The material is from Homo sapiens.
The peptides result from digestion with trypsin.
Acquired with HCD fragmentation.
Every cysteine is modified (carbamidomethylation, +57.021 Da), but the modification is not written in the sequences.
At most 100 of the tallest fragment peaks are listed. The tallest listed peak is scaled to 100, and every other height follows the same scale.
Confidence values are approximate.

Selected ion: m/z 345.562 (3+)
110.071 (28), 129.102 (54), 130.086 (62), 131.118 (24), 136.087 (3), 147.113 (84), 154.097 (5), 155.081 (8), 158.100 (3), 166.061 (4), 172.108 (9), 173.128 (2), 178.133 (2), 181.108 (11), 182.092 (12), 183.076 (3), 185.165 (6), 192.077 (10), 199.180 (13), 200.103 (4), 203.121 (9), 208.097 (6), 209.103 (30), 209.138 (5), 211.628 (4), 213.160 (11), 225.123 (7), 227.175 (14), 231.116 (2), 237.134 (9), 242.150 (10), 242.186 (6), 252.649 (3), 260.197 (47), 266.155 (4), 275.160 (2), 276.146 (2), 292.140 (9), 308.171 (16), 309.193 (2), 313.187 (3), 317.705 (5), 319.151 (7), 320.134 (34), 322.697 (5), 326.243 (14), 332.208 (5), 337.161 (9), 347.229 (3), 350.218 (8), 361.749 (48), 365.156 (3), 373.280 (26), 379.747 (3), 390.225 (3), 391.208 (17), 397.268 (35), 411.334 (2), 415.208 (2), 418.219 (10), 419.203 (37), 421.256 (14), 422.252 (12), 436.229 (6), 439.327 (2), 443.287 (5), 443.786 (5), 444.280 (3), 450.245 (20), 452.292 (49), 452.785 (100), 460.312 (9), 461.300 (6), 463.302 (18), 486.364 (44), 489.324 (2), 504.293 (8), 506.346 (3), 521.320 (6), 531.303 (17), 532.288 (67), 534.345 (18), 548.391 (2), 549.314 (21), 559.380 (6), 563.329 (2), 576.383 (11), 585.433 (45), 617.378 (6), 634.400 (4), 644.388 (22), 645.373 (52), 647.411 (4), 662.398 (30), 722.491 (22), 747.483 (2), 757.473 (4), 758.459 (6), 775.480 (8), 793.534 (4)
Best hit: LQAHVLLIK
Confidence: secure
Matched intensity: 75% | Bond coverage: 8 of 8 | Source protein: Serine hydrolase-like protein 2 (SERHL2, Q9H4I8) | Protein's organism: Homo sapiens | Residues whose order the peaks leave open: none
Ions assigned: 452.79 = y8-NH3++ | 147.11 = y1 | 532.29 = b5-NH3 | 130.09 = y1-NH3 | 129.10 = y1-H2O | 645.37 = b6-NH3 | 361.75 = y6++ | 260.20 = y2 | 585.43 = y5 | 486.36 = y4 | 397.27 = y7++ | 209.10 = int. AH | 662.40 = b6 | 110.07 = immonium H | 373.28 = y3 | 722.49 = y6 | 644.39 = b6-H2O | 549.31 = b5 | 450.25 = b4 | 463.30 = int. HVLL | 531.30 = b5-H2O | 308.17 = int. AHV | 326.24 = int. VLL | 421.26 = int. AHVL | 227.18 = int. LL | 199.18 = int. LL-CO | 422.25 = a4 | 181.11 = int. AH-CO | 213.16 = int. VL | 242.15 = b2 | 237.13 = int. HV | 172.11 = int. QA-CO | 337.16 = int. QAH | 775.48 = b7 | 350.22 = int. HVL | 225.12 = b2-NH3 | 758.46 = b7-NH3 | 461.30 = y8++ | 242.19 = y2-H2O | 521.32 = a5 | 185.17 = int. VL-CO | 436.23 = int. QAHV | 322.70 = b6-H2O++ | 209.14 = int. HV-CO | 757.47 = b7-H2O | 266.16 = b5-H2O++ | 200.10 = int. QA | 634.40 = a6 | 793.53 = y7 | 313.19 = b3 | 275.16 = b5++ | 747.48 = a7 | 439.33 = int. VLLI